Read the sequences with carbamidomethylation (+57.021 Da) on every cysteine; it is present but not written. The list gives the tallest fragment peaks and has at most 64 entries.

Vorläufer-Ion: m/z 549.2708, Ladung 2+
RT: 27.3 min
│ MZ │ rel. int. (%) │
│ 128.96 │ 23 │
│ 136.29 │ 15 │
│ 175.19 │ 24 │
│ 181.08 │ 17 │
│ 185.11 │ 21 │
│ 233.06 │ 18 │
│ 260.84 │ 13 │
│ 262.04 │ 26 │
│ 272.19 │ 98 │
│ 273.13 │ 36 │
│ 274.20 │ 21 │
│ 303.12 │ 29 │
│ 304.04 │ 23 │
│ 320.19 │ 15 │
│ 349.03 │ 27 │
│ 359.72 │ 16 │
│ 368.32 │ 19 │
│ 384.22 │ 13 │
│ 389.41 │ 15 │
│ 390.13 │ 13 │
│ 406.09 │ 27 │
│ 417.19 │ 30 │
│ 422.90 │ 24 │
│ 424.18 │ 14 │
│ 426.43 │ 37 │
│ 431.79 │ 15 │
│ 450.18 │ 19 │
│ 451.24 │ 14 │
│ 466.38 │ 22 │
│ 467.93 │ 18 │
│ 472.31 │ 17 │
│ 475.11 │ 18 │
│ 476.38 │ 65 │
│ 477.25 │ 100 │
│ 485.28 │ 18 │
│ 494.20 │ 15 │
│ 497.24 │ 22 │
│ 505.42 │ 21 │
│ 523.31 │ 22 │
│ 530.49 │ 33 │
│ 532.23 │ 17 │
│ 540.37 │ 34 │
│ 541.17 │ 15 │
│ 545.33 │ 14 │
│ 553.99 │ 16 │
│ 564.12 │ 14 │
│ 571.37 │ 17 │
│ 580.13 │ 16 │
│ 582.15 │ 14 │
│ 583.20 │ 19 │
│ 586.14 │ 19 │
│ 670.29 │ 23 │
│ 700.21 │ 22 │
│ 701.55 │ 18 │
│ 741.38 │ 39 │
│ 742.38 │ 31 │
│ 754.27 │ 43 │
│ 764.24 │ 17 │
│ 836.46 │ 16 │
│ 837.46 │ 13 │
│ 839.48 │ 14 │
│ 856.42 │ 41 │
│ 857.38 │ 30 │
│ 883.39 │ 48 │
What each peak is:
| m/z | ion |
|---|---|
| 175.19 | y1 +R |
| 274.20 | y2 +V |
| 583.20 | y5 +GHD |
| 670.29 | y6 +S |
| 741.38 | y7 +A |
| 856.42 | y8 +D |
| 485.28 | y9(2+) +L |
| 128.96 | b2 +AG |
| 497.24 | b6-H2O |
| 540.37 | precursor-H2O(2+) |
Best candidate: AGLDASGHDVR (prob. 99%)
Modifications: none | Elemental formula: C44H72N16O17 | Calculated monoisotopic mass: 1096.5261 Da | Mass error: +0.8 ppm | Explained intensity: 17% | Order not fixed by the main ion series: A1-G2, G7-D9

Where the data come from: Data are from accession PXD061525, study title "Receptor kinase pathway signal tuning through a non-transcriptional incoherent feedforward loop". The sample originates from Arabidopsis thaliana. The enzyme used for digestion was trypsin. Mass spectrometer: Orbitrap Fusion. Fragments were measured at unit resolution, so match them within 0.5 m/z.